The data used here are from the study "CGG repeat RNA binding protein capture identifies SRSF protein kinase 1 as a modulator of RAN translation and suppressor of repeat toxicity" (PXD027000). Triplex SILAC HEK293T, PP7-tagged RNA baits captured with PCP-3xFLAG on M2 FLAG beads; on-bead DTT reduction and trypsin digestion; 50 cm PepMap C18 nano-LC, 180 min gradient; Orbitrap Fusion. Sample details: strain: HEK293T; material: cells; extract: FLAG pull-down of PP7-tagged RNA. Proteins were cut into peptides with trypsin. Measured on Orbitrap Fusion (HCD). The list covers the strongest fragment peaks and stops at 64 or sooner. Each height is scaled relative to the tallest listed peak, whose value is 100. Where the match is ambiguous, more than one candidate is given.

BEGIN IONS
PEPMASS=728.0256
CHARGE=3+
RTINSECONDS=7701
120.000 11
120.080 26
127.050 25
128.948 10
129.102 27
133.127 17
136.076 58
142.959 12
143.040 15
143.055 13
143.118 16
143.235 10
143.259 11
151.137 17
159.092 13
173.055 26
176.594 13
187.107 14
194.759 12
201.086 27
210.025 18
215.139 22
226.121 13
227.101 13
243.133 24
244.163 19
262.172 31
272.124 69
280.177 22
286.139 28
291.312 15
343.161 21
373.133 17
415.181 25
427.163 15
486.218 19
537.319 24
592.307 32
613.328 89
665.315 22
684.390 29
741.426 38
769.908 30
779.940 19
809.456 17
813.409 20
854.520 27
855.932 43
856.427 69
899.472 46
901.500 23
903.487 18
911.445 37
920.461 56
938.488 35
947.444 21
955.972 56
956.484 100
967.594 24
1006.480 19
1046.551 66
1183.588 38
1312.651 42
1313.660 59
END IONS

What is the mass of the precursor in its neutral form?
The value is 2181.055 Da, the product of (m/z − 1.00728) and 3.

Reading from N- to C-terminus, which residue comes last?
Lysine [K].

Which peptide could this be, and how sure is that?
GDVAEGDLIEHFSQFGTVEK[Label:2H(4)] 99%

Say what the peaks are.
151.137 y1; 280.177 y2; 537.319 y5; 684.390 y6; 899.472 y8; 1046.551 y9; 1183.588 y10; 592.307 y10++; 1312.651 y11; 769.908 y13++; 855.932 y15++; 920.461 y16++; 955.972 y17++; 173.055 b2; 272.124 b3; 343.161 b4; 133.127 y1-H2O; 262.172 y2-H2O; 911.445 y16-H2O++; 947.444 y17-NH3++; 286.139 int(DVA); 373.133 int(AEGD); 415.181 int(DVAE); 120.080 immonium F; 856.427 y15++ 13C; 1313.660 y11 13C

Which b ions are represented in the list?
b2, b3 and b4.

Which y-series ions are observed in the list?
y1, y2, y5, y6, y8, y9, y10, y11, y13, y15, y16 and y17.

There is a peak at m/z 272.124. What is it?
m/z 272.124 corresponds to b3, i.e. the first 3 residues (GDV), charge 1+.

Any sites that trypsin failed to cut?
Count: 0.